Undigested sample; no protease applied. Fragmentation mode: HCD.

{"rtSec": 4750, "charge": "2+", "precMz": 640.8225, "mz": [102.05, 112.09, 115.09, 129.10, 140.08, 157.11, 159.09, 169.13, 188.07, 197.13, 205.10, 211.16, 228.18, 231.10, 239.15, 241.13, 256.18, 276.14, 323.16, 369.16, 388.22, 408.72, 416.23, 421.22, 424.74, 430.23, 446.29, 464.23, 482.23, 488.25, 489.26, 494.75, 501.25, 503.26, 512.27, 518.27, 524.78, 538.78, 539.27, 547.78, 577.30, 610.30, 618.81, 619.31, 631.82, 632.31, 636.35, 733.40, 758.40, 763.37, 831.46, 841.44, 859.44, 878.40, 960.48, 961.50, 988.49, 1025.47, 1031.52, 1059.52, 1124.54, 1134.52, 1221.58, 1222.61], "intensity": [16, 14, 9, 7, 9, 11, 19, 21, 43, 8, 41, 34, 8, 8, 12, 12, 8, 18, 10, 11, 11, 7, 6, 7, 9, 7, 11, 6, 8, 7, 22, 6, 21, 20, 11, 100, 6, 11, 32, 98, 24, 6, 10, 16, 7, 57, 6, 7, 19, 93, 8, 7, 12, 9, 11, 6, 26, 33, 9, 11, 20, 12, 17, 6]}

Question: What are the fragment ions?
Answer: {"y1+ +W": 205.10, "y2+ +A": 276.14, "y6+": 763.37, "y7+ +D": 878.40, "y8+ +F": 1025.47, "y9+ +V": 1124.54, "b2+ +RV": 256.18, "b4+ +FD": 518.27, "b5+ +T": 619.31, "b6++ +R": 388.22, "b8++ +TE": 503.26, "b9++ +A": 538.78, "y5-NH3++": 323.16, "b2-NH3+": 239.15, "b4-NH3+": 501.25, "b6-NH3+": 758.40, "b7-NH3+": 859.44, "b7-NH3++": 430.23, "b8-NH3+": 988.49, "b8-NH3++": 494.75, "b9-NH3+": 1059.52, "a2+": 228.18, "precursor-H2O++": 631.82, "precursor-NH3++": 632.31, "int TE": 231.10, "int TRTE": 488.25, "immonium E": 102.05, "immonium R-NH3": 112.09, "immonium W": 159.09}

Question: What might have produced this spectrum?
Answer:
#1 RVFDTRTEAW	very high

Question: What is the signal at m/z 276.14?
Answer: mz=276.14; ion=y2+; description=the last 2 residues (AW), charge 1+

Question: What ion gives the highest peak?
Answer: m/z 518.27 = b4+; the first 4 residues (RVFD), charge 1+.

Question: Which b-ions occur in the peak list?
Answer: b2, b4, b5, b6, b8 and b9.

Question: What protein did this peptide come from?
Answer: Kelch domain-containing protein 3 (KLHDC3, Q9BQ90), residues 217 to 226.